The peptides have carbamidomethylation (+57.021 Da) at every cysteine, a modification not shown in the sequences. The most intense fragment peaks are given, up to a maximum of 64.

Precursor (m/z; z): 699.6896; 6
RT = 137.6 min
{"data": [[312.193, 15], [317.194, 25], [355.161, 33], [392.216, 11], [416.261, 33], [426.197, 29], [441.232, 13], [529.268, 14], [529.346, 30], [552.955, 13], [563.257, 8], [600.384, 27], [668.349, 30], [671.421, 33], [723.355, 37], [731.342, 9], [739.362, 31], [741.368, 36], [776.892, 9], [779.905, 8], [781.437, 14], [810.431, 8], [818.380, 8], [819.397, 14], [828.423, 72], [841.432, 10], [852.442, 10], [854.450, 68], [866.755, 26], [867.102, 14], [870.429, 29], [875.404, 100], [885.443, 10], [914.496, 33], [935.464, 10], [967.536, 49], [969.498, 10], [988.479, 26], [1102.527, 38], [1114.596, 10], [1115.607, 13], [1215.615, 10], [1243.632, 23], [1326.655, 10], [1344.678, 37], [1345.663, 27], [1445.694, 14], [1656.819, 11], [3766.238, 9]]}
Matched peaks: 312.19 -> internal-PIT | 355.16 -> internal-PQE | 392.22 -> y4 | 426.20 -> internal-PQEA | 441.23 -> internal-PITE | 529.27 -> y5 | 723.36 -> y14^2 | 731.34 -> y7 | 741.37 -> b7 | 776.89 -> b14-NH3^2 | 779.91 -> y15^2 | 818.38 -> y8 | 828.42 -> y16^2 | 854.45 -> b8 | 875.40 -> y9 | 885.44 -> b16^2 | 967.54 -> b9 | 988.48 -> y10 | 1102.53 -> y11 | 1114.60 -> b10 | 1115.61 -> b10 M+1 | 1215.62 -> y12 | 1243.63 -> b11 | 1326.66 -> y13-H2O | 1344.68 -> b12 | 1445.69 -> y14
Best hit: FGNTHALILFETPQEALEAIEGGVPITELNIGSMAHSTGK, probable, 90%
Intensity explained: 61% | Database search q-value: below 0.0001 | Source protein: PTS system mannose-specific EIIAB component (IGS65_009095, A0AAX1K2V9) | Residues: 241-280 | Order not shown by the fragments: F1-L7, P13-A16, L17-V24, T27-E28, M34-A35, S37-K40

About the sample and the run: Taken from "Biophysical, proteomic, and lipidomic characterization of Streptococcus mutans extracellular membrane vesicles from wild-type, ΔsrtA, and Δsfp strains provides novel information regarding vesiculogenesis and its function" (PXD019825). Organism: Streptococcus mutans serotype C. Conditions of this sample: material: cytoplasmic membrane; medium: Terleckyj defined medium; genotype: srtA deletion. Protease for the digest: trypsin. What were the spectra measured on? Q Exactive HF.